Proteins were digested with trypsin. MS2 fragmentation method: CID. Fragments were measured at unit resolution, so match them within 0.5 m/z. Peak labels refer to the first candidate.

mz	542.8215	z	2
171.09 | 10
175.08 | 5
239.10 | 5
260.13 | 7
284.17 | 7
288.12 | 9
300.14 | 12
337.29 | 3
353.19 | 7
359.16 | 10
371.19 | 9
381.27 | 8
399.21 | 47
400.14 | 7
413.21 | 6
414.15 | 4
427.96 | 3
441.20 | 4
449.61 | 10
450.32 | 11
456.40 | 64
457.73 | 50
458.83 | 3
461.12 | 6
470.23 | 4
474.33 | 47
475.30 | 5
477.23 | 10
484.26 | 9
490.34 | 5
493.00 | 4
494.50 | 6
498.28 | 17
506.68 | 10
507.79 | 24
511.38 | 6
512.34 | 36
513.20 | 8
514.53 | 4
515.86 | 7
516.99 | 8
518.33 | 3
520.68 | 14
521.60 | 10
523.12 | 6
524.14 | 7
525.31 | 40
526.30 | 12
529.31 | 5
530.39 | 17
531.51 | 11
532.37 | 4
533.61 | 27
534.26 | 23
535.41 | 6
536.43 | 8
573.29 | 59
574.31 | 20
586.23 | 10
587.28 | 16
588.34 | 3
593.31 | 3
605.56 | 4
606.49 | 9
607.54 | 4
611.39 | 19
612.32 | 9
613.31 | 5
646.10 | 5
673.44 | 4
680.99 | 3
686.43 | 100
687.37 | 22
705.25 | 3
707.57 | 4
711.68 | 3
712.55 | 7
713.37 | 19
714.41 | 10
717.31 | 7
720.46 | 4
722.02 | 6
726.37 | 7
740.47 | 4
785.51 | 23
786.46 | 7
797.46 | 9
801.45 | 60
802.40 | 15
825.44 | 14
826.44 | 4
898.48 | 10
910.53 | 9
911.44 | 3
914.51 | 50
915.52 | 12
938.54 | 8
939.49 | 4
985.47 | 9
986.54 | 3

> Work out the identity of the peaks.
175.08: y(1)
288.12: y(2)
359.16: y(3)
474.33: y(4)
573.29: y(5)
686.43: y(6)
801.45: y(7)
914.51: y(8)
457.73: y(8)++
985.47: y(9)
171.09: b(2)
284.17: b(3)
399.21: b(4)
512.34: b(5)
611.39: b(6)
726.37: b(7)
797.46: b(8)
910.53: b(9)
381.27: b(4)-H2O
593.31: b(6)-H2O
371.19: a(4)
400.14: b(4) isotope
475.30: y(4) isotope
513.20: b(5) isotope
574.31: y(5) isotope
612.32: b(6) isotope
687.37: y(6) isotope
802.40: y(7) isotope
911.44: b(9) isotope
915.52: y(8) isotope
986.54: y(9) isotope

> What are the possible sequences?
VAIDLVDALR
How sure: 99%

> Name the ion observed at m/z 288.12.
Ion y(2) is the peak at m/z 288.12: the last 2 residues (LR), charge 1+.

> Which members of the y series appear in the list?
y1, y2, y3, y4, y5, y6, y7, y8 and y9.